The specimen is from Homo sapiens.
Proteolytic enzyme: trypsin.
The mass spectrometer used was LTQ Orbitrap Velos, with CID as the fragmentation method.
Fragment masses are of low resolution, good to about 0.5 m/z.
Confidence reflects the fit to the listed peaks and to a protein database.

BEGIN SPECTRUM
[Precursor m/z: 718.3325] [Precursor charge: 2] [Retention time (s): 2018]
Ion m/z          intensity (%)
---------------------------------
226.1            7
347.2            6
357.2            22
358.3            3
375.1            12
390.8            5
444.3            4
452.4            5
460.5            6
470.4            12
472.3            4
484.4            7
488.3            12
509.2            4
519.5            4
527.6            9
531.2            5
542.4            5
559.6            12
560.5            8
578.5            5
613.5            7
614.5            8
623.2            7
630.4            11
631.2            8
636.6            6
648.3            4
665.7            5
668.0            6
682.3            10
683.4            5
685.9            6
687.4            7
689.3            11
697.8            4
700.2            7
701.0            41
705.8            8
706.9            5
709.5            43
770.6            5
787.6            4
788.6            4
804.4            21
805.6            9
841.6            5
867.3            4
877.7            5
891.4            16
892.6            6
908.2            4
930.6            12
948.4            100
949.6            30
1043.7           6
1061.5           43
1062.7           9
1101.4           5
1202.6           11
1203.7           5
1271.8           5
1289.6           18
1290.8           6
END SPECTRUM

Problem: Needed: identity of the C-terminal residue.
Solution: Glutamine (Q).

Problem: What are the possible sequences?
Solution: SSSIIGSSSASHTSQ, probability 99%

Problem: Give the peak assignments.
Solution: a4 = 347.2; b4-H2O = 357.2; b4-H2O isotope = 358.3; b4 = 375.1; a5 = 460.5; b5-H2O = 470.4; y4 = 472.3; b5 = 488.3; b7-H2O = 614.5; y6 = 630.4; parent-H2O²⁺ = 709.5; b9-H2O = 788.6; y8 = 804.4; y8 isotope = 805.6; y9 = 891.4; y9 isotope = 892.6; y10 = 948.4; y10 isotope = 949.6; y11 = 1061.5; y11 isotope = 1062.7; b12 = 1101.4; b13 = 1202.6; b13 isotope = 1203.7; b14-H2O = 1271.8; b14 = 1289.6; b14 isotope = 1290.8